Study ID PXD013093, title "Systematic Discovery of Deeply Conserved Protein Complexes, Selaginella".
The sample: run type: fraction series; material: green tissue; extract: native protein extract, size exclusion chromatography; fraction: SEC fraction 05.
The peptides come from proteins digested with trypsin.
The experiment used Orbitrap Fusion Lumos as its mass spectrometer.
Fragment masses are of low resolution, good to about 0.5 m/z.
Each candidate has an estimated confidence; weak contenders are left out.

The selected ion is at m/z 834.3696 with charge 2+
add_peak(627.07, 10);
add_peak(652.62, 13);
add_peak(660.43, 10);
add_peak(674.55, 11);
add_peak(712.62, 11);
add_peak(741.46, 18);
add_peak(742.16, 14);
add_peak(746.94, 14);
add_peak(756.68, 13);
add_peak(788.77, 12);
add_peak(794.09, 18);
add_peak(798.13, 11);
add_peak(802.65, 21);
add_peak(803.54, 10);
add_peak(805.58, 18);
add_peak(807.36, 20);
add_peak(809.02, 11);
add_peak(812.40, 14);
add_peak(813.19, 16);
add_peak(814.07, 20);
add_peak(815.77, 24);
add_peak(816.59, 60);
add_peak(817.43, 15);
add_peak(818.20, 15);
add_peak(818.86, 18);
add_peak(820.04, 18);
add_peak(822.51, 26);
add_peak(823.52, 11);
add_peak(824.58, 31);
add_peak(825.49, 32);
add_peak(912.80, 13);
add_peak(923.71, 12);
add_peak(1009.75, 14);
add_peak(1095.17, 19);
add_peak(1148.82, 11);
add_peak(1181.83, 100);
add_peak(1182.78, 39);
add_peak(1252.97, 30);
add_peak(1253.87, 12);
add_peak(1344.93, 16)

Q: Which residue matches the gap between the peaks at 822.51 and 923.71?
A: The gap equals 101.20 and corresponds to threonine (T), which has a residue mass of 101.05.

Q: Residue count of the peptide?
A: Peptide length = 15 residues.

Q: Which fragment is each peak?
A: y(6) 674.55; b(7) 822.51; b(7)+i 823.52; parent-H2O^2 825.49; b(8) 923.71; y(9) 1009.75; y(11) 1181.83; y(11)+i 1182.78; y(12) 1344.93

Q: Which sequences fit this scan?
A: (ac)-GSHYGDYTAGAELER - 0.99

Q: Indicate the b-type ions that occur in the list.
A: b7 and b8.

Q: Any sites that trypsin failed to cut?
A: It has none.

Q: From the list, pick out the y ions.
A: y6, y9, y11 and y12.